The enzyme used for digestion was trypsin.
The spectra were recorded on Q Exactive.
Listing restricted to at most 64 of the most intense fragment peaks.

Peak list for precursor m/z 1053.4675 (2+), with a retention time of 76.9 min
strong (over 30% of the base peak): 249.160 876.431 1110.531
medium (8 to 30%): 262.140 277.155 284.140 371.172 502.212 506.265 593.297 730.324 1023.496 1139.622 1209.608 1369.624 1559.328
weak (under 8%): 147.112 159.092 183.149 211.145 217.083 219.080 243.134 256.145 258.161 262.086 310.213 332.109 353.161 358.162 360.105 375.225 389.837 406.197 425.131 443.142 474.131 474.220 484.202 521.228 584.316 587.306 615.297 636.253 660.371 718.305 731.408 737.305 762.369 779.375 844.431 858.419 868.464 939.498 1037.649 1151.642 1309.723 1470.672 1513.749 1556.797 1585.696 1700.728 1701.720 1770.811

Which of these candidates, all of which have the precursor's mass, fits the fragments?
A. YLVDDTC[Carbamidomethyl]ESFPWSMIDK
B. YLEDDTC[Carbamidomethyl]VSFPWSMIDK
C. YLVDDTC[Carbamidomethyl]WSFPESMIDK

Option B. For the b and y ions, the match counts are 10 for A, 19 for B and 6 for C.

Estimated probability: 99%
Peak labels:
ion	m/z
y1	147.112
Imm-W	159.092
internal DT	217.083
internal SM	219.080
internal LE	243.134
a2	249.160
internal PW-28	256.145
internal TC[Carbamidomethyl]	262.086
y2	262.140
b2	277.155
internal PW	284.140
internal DDT	332.109
internal PWS-18	353.161
internal LED	358.162
internal EDD	360.105
internal PWS	371.172
y3	375.225
b3	406.197
internal PWSM	502.212
y4	506.265
b4	521.228
y5	593.297
internal PWSMI	615.297
b5	636.253
internal PWSMID	730.324
b6	737.305
y6	779.375
y7-18	858.419
y7	876.431
y8	1023.496
y9	1110.531
y10	1209.608
y11	1369.624
y12	1470.672
y13	1585.696
y14	1700.728